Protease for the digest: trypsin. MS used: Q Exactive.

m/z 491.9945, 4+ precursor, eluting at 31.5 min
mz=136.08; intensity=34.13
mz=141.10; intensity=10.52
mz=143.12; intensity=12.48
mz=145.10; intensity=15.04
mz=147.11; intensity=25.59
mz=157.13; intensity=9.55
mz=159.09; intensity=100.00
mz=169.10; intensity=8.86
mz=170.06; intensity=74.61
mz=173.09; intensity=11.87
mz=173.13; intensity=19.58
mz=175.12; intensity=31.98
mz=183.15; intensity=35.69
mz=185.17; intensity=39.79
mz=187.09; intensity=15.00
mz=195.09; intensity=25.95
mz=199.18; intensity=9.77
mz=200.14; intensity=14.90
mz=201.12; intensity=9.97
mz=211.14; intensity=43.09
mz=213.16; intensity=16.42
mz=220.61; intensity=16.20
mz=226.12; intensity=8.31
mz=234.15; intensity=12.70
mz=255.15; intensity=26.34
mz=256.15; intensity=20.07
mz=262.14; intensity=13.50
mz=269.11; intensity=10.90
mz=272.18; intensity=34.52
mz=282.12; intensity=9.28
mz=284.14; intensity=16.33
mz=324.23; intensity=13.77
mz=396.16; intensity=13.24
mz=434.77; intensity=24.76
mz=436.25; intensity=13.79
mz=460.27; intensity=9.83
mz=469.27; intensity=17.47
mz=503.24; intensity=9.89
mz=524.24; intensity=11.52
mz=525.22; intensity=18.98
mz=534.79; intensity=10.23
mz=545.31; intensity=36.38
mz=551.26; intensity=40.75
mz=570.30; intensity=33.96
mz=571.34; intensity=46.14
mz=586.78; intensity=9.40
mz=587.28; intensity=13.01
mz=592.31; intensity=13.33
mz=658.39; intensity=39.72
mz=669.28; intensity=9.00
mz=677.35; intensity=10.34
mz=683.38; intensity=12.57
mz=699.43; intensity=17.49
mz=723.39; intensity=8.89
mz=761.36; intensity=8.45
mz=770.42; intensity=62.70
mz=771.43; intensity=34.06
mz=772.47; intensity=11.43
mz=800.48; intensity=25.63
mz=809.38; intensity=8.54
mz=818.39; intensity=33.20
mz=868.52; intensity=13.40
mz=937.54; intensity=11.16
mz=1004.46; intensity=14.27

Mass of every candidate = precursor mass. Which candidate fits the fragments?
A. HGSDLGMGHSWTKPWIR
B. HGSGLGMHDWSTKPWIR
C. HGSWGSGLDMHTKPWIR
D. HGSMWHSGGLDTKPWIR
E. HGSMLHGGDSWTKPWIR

Option C.

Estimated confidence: almost certain, 99%
Matched peaks: y1 (175.12); y4 (571.34); y5 (699.43); y6 (800.48); y7 (937.54); y7++ (469.27); y8++ (534.79); y9++ (592.31); y11++ (677.35); b2 (195.09); b3 (282.12); b5 (525.22); b7 (669.28); y7-H2O++ (460.27); immonium W (159.09)